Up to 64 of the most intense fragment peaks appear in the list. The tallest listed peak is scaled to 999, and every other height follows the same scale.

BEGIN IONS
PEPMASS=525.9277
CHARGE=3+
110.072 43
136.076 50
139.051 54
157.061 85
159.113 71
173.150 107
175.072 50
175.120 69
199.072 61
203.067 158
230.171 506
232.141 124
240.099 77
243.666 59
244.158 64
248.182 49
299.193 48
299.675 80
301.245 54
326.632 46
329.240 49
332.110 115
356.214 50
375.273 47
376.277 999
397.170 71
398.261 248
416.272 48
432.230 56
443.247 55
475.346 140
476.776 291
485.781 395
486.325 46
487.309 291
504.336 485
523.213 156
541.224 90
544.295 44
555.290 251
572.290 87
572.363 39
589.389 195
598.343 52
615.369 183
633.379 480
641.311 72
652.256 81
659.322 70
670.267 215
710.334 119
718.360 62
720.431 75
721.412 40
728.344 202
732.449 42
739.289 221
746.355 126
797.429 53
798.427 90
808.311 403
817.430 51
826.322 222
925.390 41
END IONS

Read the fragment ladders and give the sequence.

Precursor: m/z 525.9277; charge: 3+; neutral mass: 1574.761 Da.

y ions read from the C-terminal end; the starting point is water plus a proton (19.018):
y1 376.277: +357.259 = K(+229.16)
y2 504.336: +128.059 = Q
y3 633.379: +129.043 = E
y4 732.449: +99.070 = V
Delta (MH+ - last y): 843.32 = a gap of unknown composition

b series, N-terminal end first, starting from the mass of a proton (1.007):
b1 397.170: +396.163 = S(+79.97) with the terminal +229.16
b3 541.224: +144.054 = a gap that fits G + S (order open)
b4 670.267: +129.043 = E

From b 670.267, y 732.449 and the neutral mass: 174.06 = a mass that would fit S + S

What the steps support is (tmt)-S(ph){144.054}E{174.06}VEQK(tmt); they leave the rest open.

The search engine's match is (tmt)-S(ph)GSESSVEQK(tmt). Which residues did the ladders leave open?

144.054 Da is GS, whose residues add up to 144.053.
174.06 Da is SS, whose residues add up to 174.064.
Calculated mass 1574.759 Da; observed 1574.761 Da.

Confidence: high
Assignments:
- int(SS-H2O), 157.061
- int(SS), 175.072
- whole tag, 230.171
- y2-NH3++, 244.158
- b2-H3PO4, 356.214
- y1, 376.277
- b1, 397.170
- b3-H3PO4, 443.247
- y2-H2O, 486.325
- y2-NH3, 487.309
- y2, 504.336
- b3-H2O, 523.213
- b3, 541.224
- b4-H3PO4, 572.290
- y3-H2O, 615.369
- y3, 633.379
- b4-H2O, 652.256
- b5-H3PO4, 659.322
- b4, 670.267
- y4, 732.449
- b5-H2O, 739.289
- b6-H3PO4, 746.355
- b6-H2O, 826.322
- b7-H2O, 925.390